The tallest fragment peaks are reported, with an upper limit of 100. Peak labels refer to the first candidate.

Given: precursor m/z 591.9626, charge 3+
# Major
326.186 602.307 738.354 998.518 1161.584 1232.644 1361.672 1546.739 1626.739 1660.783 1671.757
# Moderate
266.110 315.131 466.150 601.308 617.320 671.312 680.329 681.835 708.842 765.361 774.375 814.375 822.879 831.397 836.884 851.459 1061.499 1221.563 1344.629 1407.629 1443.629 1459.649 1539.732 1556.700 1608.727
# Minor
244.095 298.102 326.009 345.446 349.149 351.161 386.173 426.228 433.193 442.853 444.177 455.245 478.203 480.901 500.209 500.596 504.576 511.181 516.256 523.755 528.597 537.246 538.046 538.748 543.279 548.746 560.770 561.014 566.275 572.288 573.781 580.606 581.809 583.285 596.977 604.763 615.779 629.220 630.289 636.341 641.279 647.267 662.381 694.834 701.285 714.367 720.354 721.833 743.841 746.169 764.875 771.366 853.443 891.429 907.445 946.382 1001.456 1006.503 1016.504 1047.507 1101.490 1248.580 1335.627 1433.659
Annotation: y3 at 326.186, y5 at 601.308, y7 at 851.459, y7^2+ at 426.228, y8 at 998.518, y9 at 1161.584, y11 at 1361.672, y12^2+ at 738.354, y13 at 1546.739, y14 at 1660.783, y11-17 at 1344.629, y13-18^2+ at 764.875, y13-17^2+ at 765.361, internal ANE at 315.131
Proposed sequence: INANEAYFHLFQHGL (0.99)
PTMs: none
Chemical formula: C83H116N22O22
Explained intensity: 37%
Cleavages seen: 9 of 14
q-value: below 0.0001
Source protein: L-arabinose isomerase (araA, A5FKW3)
Position in protein: 488-502
Organism: Flavobacterium johnsoniae
Order not shown by the fragments: E5-A6, H9-L10, F11-Q12, H13-L15

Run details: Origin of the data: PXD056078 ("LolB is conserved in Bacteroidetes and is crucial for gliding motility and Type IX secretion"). The analysed material came from Flavobacterium johnsoniae. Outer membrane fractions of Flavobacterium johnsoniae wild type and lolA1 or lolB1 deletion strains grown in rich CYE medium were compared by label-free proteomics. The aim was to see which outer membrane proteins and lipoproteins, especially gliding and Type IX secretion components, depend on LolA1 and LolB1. Protein digestion was performed with trypsin. Which instrument? timsTOF Pro.